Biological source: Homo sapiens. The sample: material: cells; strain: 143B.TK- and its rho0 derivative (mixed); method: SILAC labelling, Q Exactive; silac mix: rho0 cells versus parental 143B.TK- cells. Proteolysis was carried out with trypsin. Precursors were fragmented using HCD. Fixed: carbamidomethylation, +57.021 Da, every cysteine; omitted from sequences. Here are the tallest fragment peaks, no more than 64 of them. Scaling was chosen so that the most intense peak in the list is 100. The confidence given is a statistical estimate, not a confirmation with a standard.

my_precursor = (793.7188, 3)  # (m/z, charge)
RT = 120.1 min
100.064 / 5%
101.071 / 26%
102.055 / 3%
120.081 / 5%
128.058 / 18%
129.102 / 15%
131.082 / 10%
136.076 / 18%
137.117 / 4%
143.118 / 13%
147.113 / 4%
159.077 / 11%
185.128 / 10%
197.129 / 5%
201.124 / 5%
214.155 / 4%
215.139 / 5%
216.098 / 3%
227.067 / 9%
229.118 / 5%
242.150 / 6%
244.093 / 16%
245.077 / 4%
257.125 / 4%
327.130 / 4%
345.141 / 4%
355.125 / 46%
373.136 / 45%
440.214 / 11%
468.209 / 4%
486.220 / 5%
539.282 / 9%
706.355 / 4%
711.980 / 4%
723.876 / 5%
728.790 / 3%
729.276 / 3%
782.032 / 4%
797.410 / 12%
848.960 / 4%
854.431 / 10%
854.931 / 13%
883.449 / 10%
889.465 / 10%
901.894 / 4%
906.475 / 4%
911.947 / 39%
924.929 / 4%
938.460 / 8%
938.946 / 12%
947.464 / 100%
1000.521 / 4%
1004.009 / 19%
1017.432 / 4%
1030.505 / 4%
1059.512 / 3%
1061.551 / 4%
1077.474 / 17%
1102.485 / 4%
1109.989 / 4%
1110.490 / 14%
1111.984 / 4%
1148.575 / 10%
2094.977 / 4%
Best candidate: EDQIADNFQGISGPKEDSTSIK 90%
Calculated monoisotopic mass: 2378.1238 Da
Precursor mass error: +4.5 ppm
Explained intensity: 67%
Backbone bonds with an ion: 10 of 21
From protein: Oxidation resistance protein 1 (OXR1, Q8N573)
Position in protein: 424-445
Taxon: Homo sapiens
Marked peaks: Imm-Q = 101.07, a1 = 102.06, Imm-F = 120.08, y1-H2O = 129.10, y1 = 147.11, internal IA = 185.13, internal IS = 201.12, internal QI-CO = 214.16, internal DQ-CO = 216.10, b2-H2O = 227.07, internal QI = 242.15, internal DQ = 244.09, b2 = 245.08, a3 = 345.14, b3-H2O = 355.13, b3 = 373.14, b4-H2O = 468.21, b4 = 486.22, y14++ = 723.88, y15++ = 797.41, y16++ = 854.43, y16++ M+1 = 854.93, y8-H2O = 889.47, y17++ = 911.95, y18-H2O++ = 938.46, y18-NH3++ = 938.95, y18++ = 947.46, y19++ = 1004.01, y10 = 1061.55, y11 = 1148.58